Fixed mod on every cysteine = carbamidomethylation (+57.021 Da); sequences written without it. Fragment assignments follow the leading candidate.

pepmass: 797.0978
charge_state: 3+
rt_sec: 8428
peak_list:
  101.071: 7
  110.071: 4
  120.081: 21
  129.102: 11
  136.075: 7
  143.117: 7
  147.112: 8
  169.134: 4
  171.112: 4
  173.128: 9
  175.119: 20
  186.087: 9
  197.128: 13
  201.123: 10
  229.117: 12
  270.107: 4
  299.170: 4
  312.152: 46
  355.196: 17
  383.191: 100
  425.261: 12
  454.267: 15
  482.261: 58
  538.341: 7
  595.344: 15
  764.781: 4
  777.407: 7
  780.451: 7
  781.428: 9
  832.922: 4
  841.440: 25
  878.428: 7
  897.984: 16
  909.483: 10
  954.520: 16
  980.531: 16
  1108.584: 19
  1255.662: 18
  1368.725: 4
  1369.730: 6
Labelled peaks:
101.07 immonium Q
110.07 immonium H
120.08 immonium F
143.12 internal-AV-CO
169.13 a2
171.11 internal-AV
175.12 y1
186.09 internal-GQ
197.13 b2
201.12 internal-DL-CO
229.12 internal-DL
299.17 internal-GQL
312.15 b3
355.20 a4
383.19 b4
425.26 y3
454.27 a5
482.26 b5
538.34 y4
595.34 b6
777.41 y13++
781.43 y6
832.92 y15-NH3++
841.44 y15++
897.98 y16++
909.48 y7
954.52 y17++
980.53 y8
1108.58 y9
1255.66 y10
1368.73 y11
1369.73 y11 13C
Top candidate: (+26)-LGDAVILGAGQLFQAQQDLLHR (prob. 0.90)
Mass error: -8.3 ppm; Share of listed intensity explained: 90%; Bonds covered: 16 of 21; Observed mass: 2388.272 Da

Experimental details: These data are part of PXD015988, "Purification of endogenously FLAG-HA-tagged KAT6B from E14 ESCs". Taxonomy: Mus musculus. Experimental condition: strain: E14 embryonic stem cells; material: nuclear extract; genotype: endogenous N-terminal FLAG-HA-tagged Kat6b; treatment: FLAG affinity purification, bait KAT6B; extract: anti-FLAG pull-down eluate, in-gel trypsin digest. Digestion of the proteins employed trypsin. Instrument = Orbitrap Fusion Lumos; fragmentation = HCD.